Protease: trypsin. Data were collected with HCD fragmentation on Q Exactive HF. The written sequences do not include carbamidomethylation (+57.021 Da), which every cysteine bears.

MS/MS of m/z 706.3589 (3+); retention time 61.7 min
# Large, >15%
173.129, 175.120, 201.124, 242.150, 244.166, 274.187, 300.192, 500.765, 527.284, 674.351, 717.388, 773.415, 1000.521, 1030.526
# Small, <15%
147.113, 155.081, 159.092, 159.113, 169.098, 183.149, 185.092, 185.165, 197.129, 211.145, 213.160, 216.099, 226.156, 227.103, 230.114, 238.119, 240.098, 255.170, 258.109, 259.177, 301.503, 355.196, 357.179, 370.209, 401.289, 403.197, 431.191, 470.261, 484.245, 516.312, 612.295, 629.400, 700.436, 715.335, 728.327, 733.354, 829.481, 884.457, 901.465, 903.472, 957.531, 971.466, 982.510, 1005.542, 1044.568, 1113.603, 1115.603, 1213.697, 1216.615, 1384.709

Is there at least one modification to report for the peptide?
No reportable modification.

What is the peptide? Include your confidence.
GALQTDFPASVEQVFGPEPK 99%

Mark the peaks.
674.35 [y6], 244.17 [y2], 527.28 [y5], 773.42 [y7], 242.15 [b3], 1030.53 [y9], 470.26 [y4], 715.34 [b7-H2O], 226.16 [y2-H2O], 403.20 [internal-FPAS], 355.20 [y3-H2O], 147.11 [y1], 733.35 [b7], 884.46 [y8-NH3], 612.30 [internal-PASVEQ], 1216.62 [y11], 1384.71 [y13], 357.18 [internal-VEQ], 370.21 [b4], 431.19 [internal-DFPA]
Another precursor seems to contribute: SIVLPWGTVADVR (2+, m/z 706.90): 175.12 [y1], 201.12 [b2], 274.19 [y2], 300.19 [b3], 717.39 [y7], 903.47 [y8], 1000.52 [y9], 1113.60 [y10]